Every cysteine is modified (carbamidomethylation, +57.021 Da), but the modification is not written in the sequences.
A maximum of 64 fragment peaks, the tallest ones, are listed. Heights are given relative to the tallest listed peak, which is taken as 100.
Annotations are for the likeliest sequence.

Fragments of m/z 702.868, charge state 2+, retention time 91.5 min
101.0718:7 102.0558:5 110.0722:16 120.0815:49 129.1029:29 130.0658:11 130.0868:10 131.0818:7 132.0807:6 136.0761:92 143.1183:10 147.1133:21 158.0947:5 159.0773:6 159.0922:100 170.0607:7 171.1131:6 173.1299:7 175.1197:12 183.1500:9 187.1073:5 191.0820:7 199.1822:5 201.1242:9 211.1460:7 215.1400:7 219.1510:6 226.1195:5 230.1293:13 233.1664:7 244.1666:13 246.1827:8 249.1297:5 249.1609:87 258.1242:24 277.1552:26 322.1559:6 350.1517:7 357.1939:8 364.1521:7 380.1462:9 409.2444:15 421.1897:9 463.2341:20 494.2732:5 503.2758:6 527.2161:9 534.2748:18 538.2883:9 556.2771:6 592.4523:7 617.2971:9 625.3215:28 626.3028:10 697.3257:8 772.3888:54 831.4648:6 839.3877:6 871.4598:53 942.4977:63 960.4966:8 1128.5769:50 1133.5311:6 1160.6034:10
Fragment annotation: y1 147.1133; y2 246.1827; y3 409.2444; y4 538.2883; y5 625.3215; y6 772.3888; y7 871.4598; y8 942.4977; y9 1128.5769; b2 277.1552; b3 463.2341; b4 534.2748; y1-H2O 129.1029; y1-NH3 130.0868; y9-NH3^2+ 556.2771; a2 249.1609; int. AV-CO 143.1183; int. AV 171.1131; int. WA-CO 230.1293; int. WA 258.1242; int. YW-CO 322.1559; int. YW 350.1517; int. WAV 357.1939; int. FSE 364.1521; int. SEY 380.1462; int. YWA 421.1897; int. FSEY 527.2161; immonium E 102.0558; immonium F 120.0815; immonium Y 136.0761; immonium W 159.0922
Peptide call: LYWAVFSEYVK (0.99)
Bonds covered: 9 of 10 | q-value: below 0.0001 | Measured neutral mass: 1403.721 Da

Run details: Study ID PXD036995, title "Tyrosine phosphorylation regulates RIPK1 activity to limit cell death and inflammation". The sample was sourced from Homo sapiens. Proteolytic enzyme: trypsin. Note that the data were acquired on Orbitrap Fusion with HCD fragmentation.